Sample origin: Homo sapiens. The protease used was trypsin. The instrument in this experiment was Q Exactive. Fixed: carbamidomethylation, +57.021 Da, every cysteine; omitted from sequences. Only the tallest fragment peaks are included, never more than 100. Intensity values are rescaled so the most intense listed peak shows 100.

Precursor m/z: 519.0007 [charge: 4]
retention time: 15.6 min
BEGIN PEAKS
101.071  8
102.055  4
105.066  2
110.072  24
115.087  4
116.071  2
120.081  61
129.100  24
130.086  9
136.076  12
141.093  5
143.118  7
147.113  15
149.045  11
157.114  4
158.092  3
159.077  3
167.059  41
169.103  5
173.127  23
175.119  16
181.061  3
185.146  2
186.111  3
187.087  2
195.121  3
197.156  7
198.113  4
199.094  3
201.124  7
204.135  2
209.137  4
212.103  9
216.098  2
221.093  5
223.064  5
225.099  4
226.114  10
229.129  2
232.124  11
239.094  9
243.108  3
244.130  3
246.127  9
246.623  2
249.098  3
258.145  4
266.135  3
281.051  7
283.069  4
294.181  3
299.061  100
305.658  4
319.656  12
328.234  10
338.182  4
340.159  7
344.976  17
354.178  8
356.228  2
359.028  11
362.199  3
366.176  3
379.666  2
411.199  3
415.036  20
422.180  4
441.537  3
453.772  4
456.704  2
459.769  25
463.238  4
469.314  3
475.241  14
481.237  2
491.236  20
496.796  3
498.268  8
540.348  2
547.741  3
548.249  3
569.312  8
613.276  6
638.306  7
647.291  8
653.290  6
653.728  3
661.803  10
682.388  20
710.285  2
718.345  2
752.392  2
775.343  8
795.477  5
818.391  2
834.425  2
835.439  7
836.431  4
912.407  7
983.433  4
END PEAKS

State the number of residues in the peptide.
The peptide has 17 residues.

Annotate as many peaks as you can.
y1 at 175.12, y2 at 338.18, y3 at 475.24, y5 at 647.29, y6 at 775.34, y7 at 912.41, y7++ at 456.70, y10++ at 613.28, y11++ at 661.80, y11+++ at 441.54, y12++ at 718.35, b3 at 354.18, b4 at 491.24, b5 at 638.31, b5++ at 319.66, y1-NH3 at 158.09, y6-NH3++ at 379.67, y9-NH3++ at 547.74, y11-NH3++ at 653.29, a4 at 463.24, int. PNQ at 340.16, int. PNQA at 411.20, immonium Q at 101.07, immonium H at 110.07, immonium F at 120.08, immonium Y at 136.08

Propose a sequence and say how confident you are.
PQQHFLPNQAHQGDHYR (near certain)

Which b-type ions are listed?
b3, b4 and b5.

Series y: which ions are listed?
y1, y2, y3, y5, y6, y7, y10, y11 and y12.

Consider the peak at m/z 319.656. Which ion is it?
The signal at m/z 319.656 corresponds to b5++, namely the first 5 residues (PQQHF), charge 2+.

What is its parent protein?
Angiomotin (AMOT, Q4VCS5), residues 352 to 368.